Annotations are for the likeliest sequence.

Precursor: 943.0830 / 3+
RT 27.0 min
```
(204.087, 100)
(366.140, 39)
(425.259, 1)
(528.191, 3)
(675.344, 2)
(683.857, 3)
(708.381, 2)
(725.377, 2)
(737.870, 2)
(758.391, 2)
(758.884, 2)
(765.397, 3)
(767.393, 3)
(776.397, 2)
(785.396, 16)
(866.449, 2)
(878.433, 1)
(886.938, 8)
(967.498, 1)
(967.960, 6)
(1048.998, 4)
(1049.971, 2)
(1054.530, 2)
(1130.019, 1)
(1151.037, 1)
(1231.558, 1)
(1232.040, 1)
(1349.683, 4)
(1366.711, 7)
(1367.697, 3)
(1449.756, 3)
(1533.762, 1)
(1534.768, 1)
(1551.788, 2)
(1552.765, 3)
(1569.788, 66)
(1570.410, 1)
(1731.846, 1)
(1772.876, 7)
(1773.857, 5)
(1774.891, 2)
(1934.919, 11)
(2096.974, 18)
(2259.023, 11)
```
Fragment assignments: 425.259 = y3; 708.381 = y6; 765.397 = y7; 866.449 = y8; 967.498 = y9; 1054.530 = y10; 204.087 = ox HexNAc; 366.140 = ox HexHexNAc; 528.191 = ox Hex2HexNAc; 683.857 = Y0++; 785.396 = Y1++; 886.938 = Y2++; 967.960 = Y3++; 1048.998 = Y4++; 1130.019 = Y5++; 1366.711 = Y0; 1569.788 = Y1; 1772.876 = Y2; 1934.919 = Y3; 2096.974 = Y4; 2259.023 = Y5
Assignment: VVN[Glycan:HexNAc4Hex4]STTGPGEHLR (probable)
Chemical formula: C113H187N23O60 | Theoretical neutral mass: 2826.2289 Da | Cleavages seen: 6 of 12 | Species: Mus musculus | Neutral mass: 2826.227 Da | Residues whose order the peaks leave open: V1-N3, P8-E10, H11-R13

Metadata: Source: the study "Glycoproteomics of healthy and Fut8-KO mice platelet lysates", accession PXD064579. Species of origin: Mus musculus. The sample: material: platelet lysate; extract: HILIC glycopeptide enrichment of tryptic peptides. Cleavage enzyme: trypsin. The instrument in this experiment was Orbitrap Exploris 480; ions were fragmented by HCD.